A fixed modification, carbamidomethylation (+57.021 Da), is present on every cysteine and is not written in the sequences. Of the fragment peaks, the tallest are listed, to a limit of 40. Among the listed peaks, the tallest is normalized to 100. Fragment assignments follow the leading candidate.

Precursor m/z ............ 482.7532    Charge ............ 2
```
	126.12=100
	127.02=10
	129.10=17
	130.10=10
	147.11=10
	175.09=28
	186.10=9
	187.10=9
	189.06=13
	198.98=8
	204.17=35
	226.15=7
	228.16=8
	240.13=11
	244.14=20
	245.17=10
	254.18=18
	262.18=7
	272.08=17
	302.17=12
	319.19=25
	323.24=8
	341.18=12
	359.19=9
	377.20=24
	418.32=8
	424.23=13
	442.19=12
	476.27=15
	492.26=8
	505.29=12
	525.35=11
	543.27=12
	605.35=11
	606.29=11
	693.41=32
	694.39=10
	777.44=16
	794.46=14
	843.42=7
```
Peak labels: y(1) 147.11; y(2) 204.17; y(3) 319.19; y(4) 418.32; y(5) 505.29; y(7) 693.41; y(8) 794.46; b(2) 272.08; b(3) 359.19; y(1)-H2O 129.10; y(2)-H2O 186.10; y(2)-NH3 187.10; y(3)-NH3 302.17; y(8)-NH3 777.44; b(2)-H2O 254.18; b(3)-H2O 341.18; b(4)-H2O 442.19; a(2) or y(5)-H2O^2 244.14; y(7) isotope 694.39
Proposed sequence: K[Acetyl]TSTSVDGK
Estimated confidence: 70%
Not ruled out: [Acetyl]-KTSTSVDGK - 30%
Precursor neutral mass: 963.492 Da

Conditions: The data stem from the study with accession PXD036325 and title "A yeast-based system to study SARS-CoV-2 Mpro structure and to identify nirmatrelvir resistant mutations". Organisms in this study: Saccharomyces cerevisiae and Caenorhabditis elegans. What were the spectra measured on? Orbitrap Fusion Lumos. MS2 resolution: low (0.5 m/z tolerance).